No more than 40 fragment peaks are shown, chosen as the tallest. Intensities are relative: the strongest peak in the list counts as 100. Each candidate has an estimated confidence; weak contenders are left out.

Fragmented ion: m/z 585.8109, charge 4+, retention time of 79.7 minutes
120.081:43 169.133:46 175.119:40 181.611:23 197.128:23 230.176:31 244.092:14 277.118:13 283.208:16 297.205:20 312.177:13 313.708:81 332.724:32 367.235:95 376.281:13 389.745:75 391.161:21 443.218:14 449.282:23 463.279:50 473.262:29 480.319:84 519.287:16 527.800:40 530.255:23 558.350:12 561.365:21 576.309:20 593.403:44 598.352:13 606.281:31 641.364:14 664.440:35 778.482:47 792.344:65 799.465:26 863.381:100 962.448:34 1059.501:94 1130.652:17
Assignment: [TMT6plex]-HILANFENLPVAGEYMHR 0.99
Chemical formula: C103[13C]4H163N28[15N]O28S
Precursor mass error: +4.2 ppm
Intensity explained: 79%
Bond coverage: 15 of 17
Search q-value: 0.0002
Taxon: Escherichia coli
Precursor neutral mass: 2339.214 Da
Order not shown by the fragments: N8-L9, G13-E14
Matched peaks:
y7: 863.381
b1: 367.235
y9: 1059.501
b2: 480.319
b5++: 389.745
y6: 792.344
b6++: 463.279
b5: 778.482
internal PV-CO: 169.133
b3: 593.403
F immonium: 120.081
b7++: 527.800
y1: 175.119
b4: 664.440
y8: 962.448
b4++: 332.724
y4: 606.281
y9++: 530.255
internal PV: 197.128
internal NFE: 391.161
b8-NH3++: 576.309
b3++: 297.205
b7-NH3++: 519.287
internal EN: 244.092
b9++: 641.364
y3: 443.218
y2: 312.177
internal FE: 277.118

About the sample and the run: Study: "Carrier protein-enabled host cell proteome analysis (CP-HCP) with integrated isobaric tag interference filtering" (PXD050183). The origin of the sample is Escherichia coli. Proteolysis: trypsin. Instrument = Orbitrap Fusion; fragmentation = HCD.